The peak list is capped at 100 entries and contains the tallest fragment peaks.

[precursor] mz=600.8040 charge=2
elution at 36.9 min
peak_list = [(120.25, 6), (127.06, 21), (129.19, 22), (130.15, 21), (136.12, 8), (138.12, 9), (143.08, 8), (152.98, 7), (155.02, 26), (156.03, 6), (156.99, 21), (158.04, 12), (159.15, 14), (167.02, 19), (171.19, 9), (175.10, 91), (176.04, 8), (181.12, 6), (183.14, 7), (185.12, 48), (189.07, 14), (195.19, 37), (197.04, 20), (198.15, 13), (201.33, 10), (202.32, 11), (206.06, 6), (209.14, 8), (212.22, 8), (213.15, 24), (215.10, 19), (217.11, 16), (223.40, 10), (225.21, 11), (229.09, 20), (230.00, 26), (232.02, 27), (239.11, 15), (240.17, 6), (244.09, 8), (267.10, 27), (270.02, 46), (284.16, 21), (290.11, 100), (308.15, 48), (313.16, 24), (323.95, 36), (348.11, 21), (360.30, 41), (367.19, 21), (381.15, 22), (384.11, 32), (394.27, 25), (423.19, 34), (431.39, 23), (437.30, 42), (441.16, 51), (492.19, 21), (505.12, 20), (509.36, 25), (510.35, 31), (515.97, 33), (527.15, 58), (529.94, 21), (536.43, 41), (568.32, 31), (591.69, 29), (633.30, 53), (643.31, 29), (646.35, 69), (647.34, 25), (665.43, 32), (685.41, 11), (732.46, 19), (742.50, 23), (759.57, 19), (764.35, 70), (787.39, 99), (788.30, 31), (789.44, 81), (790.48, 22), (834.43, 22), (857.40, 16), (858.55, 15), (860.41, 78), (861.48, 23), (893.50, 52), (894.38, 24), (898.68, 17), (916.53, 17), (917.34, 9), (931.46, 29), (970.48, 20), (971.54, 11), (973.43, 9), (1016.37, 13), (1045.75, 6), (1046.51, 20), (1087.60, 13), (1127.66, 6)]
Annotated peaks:
* 175.10 = y1 +R
* 290.11 = y2 +D
* 665.43 = y5 +LFD
* 764.35 = y6 +V
* 893.50 = y7 +E
* 515.97 = y8²⁺ +H
* 1087.60 = y9 +G
* 171.19 = b2 +LG
* 308.15 = b3 +H
* 437.30 = b4 +E
* 536.43 = b5 +V
* 152.98 = b2-H2O
* 143.08 = a2
* 591.69 = parent-H2O²⁺
* 120.25 = immonium F
* 894.38 = y7 13C
Assignment: LGHEVLFDDR
Probability: 99%
Formula: C53H81N15O17; Intensity explained: 23%; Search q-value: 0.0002; Source protein: Proline--tRNA ligase (proS, A0QVM0); Neutral mass: 1199.593 Da; Order not fixed by the main ion series: L6-D8

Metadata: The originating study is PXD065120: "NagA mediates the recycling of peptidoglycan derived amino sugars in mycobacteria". Material from Mycolicibacterium smegmatis was analysed. Recorded for this sample: material: whole cells; medium: Middlebrook 7H9; time: mid-exponential phase (OD600 0.8); genotype: nagA deletion mutant. Proteins were subjected to digestion with trypsin. The peptides were measured on Orbitrap Fusion. MS2 resolution: low (0.5 m/z tolerance).